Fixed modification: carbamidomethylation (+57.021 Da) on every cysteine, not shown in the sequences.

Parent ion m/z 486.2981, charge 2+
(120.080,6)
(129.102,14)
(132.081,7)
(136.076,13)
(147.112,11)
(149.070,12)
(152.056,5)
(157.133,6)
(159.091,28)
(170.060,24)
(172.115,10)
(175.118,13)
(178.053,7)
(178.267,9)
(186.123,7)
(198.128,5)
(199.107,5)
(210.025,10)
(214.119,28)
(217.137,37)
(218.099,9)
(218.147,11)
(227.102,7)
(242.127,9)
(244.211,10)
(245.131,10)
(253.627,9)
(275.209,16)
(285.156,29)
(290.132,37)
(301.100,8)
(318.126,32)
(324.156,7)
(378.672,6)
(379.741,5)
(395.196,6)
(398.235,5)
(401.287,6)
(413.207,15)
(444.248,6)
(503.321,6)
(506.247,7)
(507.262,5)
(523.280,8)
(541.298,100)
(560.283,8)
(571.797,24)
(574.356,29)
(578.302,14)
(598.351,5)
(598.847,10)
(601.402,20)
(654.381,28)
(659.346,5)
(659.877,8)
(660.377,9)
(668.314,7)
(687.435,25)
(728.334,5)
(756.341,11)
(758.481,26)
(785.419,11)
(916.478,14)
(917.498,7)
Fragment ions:
ion	m/z
y1 +K	147.112
y2 +K	275.209
y4 +LD	503.321
y5 +A	574.356
y6 +I	687.435
y7 +A	758.481
y7(2+)	379.741
b2 +(+43.01)-GL	214.119
b3 +A	285.156
b4 +I	398.235
y1-H2O	129.102
a2	186.123
Possible sequences:
1. (+43.01)-GLAIALDKK (0.80)
Neutral mass: 970.582 Da

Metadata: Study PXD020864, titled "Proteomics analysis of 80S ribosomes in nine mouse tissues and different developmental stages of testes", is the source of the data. The biological source of the sample is Mus musculus. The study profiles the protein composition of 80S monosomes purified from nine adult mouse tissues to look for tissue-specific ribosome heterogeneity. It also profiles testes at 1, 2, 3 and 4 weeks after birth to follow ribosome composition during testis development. Sample conditions: material: kidney; time: adult; extract: 80S ribosome (monosome) proteins. The digesting enzyme was trypsin. Setup: Orbitrap Fusion Lumos, HCD.